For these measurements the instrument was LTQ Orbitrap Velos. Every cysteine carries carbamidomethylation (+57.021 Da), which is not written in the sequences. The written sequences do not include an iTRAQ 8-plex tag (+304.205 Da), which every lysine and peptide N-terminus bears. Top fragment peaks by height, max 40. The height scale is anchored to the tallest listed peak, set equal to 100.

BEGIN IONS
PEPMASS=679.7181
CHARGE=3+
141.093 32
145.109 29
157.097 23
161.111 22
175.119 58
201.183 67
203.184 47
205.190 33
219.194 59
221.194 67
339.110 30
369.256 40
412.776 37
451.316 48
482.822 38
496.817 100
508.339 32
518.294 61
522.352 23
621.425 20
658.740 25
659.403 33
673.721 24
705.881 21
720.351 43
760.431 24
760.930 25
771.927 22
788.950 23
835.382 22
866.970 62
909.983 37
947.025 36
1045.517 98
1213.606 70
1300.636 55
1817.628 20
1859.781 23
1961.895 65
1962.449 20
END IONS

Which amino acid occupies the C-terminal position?
The residue is arginine (R).

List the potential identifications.
1. KSPAPLDSDTLER, confident

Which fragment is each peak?
m/z 175.119: y1
m/z 518.294: y4
m/z 720.351: y6
m/z 835.382: y7
m/z 1045.517: y9
m/z 1213.606: y11
m/z 1300.636: y12
m/z 369.256: b1++
m/z 412.776: b2++
m/z 496.817: b4++
m/z 659.403: b7++
m/z 760.431: b9++
m/z 673.721: prec-H2O+++
m/z 760.930: b9++ isotope

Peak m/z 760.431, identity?
The m/z 760.431 peak is b9++, meaning the first 9 residues (KSPAPLDSD), charge 2+.

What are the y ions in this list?
y1, y4, y6, y7, y9, y11 and y12.

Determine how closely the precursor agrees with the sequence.
m/z (calc) = 679.7194; error = -1.9 ppm.